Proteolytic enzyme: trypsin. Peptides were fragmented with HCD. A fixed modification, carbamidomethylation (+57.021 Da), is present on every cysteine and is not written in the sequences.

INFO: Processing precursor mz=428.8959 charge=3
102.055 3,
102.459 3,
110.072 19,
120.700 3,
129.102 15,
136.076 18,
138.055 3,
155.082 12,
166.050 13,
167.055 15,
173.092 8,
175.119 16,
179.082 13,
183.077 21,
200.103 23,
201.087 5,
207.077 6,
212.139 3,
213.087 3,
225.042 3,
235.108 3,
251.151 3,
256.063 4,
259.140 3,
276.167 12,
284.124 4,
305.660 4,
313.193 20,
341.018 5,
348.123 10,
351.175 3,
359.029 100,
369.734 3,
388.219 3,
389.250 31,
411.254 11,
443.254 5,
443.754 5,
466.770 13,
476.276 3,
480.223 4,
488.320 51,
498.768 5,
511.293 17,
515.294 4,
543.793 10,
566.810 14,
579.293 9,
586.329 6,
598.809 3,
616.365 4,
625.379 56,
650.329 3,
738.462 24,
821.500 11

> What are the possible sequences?
  AQAEM[Oxidation]LHVLTR, probability 99%

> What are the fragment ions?
175.119 = y1; 276.167 = y2; 389.250 = y3; 488.320 = y4; 625.379 = y5; 313.193 = y5++; 738.462 = y6; 369.734 = y6++; 443.254 = y7++; 200.103 = b2; 259.140 = y2-NH3; 821.500 = y7-CH4SO; 411.254 = y7-CH4SO++; 498.768 = y8-H2O++; 598.809 = y10-NH3++; 183.077 = b2-NH3; 173.092 = internal AE-CO; 201.087 = internal AE; 251.151 = internal LH; 348.123 = internal AEM[Oxidation]; 102.055 = imm(E); 110.072 = imm(H); 443.754 = y7++ isotope